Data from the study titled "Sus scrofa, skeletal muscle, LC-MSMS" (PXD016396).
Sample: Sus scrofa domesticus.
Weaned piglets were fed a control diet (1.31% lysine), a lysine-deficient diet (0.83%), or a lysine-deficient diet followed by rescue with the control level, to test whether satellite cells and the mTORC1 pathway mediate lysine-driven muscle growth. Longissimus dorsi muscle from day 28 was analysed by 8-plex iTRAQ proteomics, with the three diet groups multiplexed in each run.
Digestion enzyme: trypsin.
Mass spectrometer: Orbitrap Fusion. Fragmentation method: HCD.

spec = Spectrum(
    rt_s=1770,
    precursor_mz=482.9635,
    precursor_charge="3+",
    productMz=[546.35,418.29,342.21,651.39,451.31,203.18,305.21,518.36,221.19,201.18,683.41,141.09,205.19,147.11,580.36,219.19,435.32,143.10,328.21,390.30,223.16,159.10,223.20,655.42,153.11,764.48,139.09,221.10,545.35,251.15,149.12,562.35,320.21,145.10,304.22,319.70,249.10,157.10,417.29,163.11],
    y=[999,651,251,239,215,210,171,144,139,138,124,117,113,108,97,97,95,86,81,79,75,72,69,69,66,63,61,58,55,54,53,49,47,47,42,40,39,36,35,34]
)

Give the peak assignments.
451.31 -> y(1)+, 580.36 -> y(2)+, 651.39 -> y(3)+, 764.48 -> y(4)+, 418.29 -> b(1)+, 546.35 -> b(2)+, 683.41 -> b(3)+, 342.21 -> b(3)++, 562.35 -> y(2)-H2O+, 390.30 -> a(1)+, 518.36 -> a(2)+, 655.42 -> a(3)+, 223.16 -> HL-CO internal, 251.15 -> HL internal

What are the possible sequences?
[+304.2054]-LQHLAEK[+304.2054]
Assignment confidence: confident, 98%

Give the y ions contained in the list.
y1, y2, y3 and y4.